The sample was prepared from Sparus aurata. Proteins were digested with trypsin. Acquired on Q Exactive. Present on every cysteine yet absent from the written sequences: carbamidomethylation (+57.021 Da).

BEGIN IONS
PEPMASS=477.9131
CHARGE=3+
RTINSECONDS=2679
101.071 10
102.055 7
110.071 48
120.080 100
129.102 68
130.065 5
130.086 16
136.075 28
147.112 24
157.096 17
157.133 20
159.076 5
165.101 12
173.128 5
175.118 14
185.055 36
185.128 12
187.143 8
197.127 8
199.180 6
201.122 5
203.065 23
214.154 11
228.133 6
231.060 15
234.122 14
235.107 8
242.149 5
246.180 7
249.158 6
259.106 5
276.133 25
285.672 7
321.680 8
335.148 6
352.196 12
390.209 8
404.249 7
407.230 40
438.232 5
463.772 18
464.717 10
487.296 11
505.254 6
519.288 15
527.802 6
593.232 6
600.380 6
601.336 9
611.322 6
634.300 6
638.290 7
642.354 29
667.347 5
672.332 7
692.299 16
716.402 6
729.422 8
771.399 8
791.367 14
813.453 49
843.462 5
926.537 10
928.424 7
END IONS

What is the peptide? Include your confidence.
DDFQLPSRQPTK (prob. 99%)

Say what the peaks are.
y1 147.112; y6 716.402; y7 813.453; y7++ 407.230; y8 926.537; y8++ 463.772; y9++ 527.802; y10++ 601.336; b2 231.060; y1-H2O 129.102; y1-NH3 130.086; y4-H2O++ 228.133; y9-NH3++ 519.288; b11-H2O++ 634.300; a2 203.065; int. PSRQPT 667.347; imm. Q 101.071; imm. F 120.080

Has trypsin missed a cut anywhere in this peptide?
1: after R8.

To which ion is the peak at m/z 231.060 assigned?
m/z 231.060 is b2: the first 2 residues (DD), charge 1+.

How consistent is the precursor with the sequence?
The calculated m/z equals 477.9124; accordingly, the error equals +1.4 ppm.